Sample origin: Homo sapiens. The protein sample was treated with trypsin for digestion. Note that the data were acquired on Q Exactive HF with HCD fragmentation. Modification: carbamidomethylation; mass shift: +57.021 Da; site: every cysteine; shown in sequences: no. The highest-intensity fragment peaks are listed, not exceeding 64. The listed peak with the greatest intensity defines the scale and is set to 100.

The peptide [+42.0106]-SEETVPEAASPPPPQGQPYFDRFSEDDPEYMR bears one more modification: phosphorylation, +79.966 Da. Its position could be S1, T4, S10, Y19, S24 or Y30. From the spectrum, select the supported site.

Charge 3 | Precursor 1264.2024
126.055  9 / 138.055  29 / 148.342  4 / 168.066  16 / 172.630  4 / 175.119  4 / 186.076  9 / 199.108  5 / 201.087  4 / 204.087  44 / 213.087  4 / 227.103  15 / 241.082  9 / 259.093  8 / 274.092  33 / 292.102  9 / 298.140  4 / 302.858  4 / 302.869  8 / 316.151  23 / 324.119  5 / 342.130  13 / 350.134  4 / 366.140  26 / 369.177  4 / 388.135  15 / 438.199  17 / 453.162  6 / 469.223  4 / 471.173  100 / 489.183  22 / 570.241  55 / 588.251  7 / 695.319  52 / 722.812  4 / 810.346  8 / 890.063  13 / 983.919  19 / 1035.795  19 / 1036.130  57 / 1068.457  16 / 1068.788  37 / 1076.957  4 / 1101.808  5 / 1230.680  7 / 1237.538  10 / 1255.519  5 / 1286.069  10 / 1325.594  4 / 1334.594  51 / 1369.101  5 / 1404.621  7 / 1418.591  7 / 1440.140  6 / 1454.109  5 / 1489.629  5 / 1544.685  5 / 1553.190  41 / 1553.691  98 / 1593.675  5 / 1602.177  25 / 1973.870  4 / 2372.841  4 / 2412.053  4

The modification must be on S10, not on T4, to fit b4 at 489.183, b5 at 588.251 and y27^2 at 1602.177. b3 at 388.135, b4 at 489.183 and y27^2 at 1602.177 can be matched with the modification on S10, but not with it on S1. Checked against y15^2 at 983.919 and y21^2 at 1286.069: S10 fits, no fit for Y19. The modification lies on S10, hence [+42.0106]-SEETVPEAAS[+79.9663]PPPPQGQPYFDRFSEDDPEYMR.

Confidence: 99%
Identified fragments:
y1 175.119
y3 469.223
y5 695.319
y6 810.346
y11^2 722.812
y15^2 983.919
y20^2 1237.538
y21^2 1286.069
y22^2 1334.594
y27^2 1602.177
b2 259.093
b3 388.135
b4 489.183
b5 588.251
b24^2 1369.101
y24-H3PO4^2 1404.621
y25-H3PO4^2 1440.140
y27-H3PO4^2 1553.190
y27-NH3^2 1593.675
b2-H2O 241.082
b4-H2O 471.173
b5-H2O 570.241
internal PE-CO 199.108
internal EA 201.087
internal DP 213.087
internal PE 227.103
internal PEA 298.140
internal DPE-H2O 324.119
internal DPE 342.130
internal PEAA 369.177
y27-H3PO4^2 13C 1553.691